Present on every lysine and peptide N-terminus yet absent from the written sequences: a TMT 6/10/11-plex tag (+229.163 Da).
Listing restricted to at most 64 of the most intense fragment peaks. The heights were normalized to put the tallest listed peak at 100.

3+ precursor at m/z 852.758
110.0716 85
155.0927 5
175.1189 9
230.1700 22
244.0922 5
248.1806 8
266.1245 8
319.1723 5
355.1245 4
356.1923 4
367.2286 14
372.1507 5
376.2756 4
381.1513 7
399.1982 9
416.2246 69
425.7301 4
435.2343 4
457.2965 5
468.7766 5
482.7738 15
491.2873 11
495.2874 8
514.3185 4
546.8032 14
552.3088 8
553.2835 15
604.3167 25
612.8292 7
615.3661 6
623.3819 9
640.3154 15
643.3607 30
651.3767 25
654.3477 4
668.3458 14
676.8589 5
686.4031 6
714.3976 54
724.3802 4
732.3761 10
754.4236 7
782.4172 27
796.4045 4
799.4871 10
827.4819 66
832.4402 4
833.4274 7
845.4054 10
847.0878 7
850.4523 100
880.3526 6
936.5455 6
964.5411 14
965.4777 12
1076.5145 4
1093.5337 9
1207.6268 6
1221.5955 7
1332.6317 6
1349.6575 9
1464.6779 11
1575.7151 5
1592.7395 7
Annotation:
175.1189 → y1 +R
319.1723 → y3 +GS
416.2246 → y4 +P
553.2835 → y5 +H
640.3154 → y6 +S
850.4523 → y8 +PL
425.7301 → y8^2
965.4777 → y9 +D
1093.5337 → y10 +Q
1221.5955 → y11 +Q
1349.6575 → y12 +Q
1464.6779 → y13 +D
1592.7395 → y14 +Q
457.2965 → b3 +GGL
514.3185 → b4 +G
643.3607 → b5 +E
714.3976 → b6 +A
827.4819 → b7 +L
964.5411 → b8 +H
482.7738 → b8^2
546.8032 → b9^2 +Q
1207.6268 → b10 +D
604.3167 → b10^2
668.3458 → b11^2 +Q
732.3761 → b12^2 +Q
796.4045 → b13^2 +Q
399.1982 → y4-NH3
832.4402 → y8-H2O
833.4274 → y8-NH3
1076.5145 → y10-NH3
1332.6317 → y12-NH3
1575.7151 → y14-NH3
845.4054 → b14-NH3^2
615.3661 → a5
686.4031 → a6
799.4871 → a7
936.5455 → a8
847.0878 → prec-NH3^3
244.0922 → internal QD
266.1245 → internal HQ
372.1507 → internal QDQ
381.1513 → internal HQD
435.2343 → internal PLSH
110.0716 → immonium H
230.1700 → whole tag
Interpretation: GGLGEALHQDQQQDPLSHPGSR
Assignment confidence: 99%
Molecular formula: C104[13C]4H171N34[15N]O37; Monoisotopic mass: 2555.2680 Da; Backbone bonds with an ion: 17 of 21; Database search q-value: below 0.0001

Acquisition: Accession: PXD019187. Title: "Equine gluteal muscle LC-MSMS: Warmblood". The sample was sourced from Equus caballus. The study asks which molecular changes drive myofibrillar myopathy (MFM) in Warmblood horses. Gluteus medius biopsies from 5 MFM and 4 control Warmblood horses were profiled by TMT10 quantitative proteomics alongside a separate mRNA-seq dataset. Experimental condition: strain: Warmblood; material: gluteus medius muscle; mixed groups: myofibrillar myopathy and control horses in one TMT10 set; extract: RIPA buffer protein extract, tryptic peptides. The proteins underwent trypsin digestion. Data acquired on Q Exactive HF.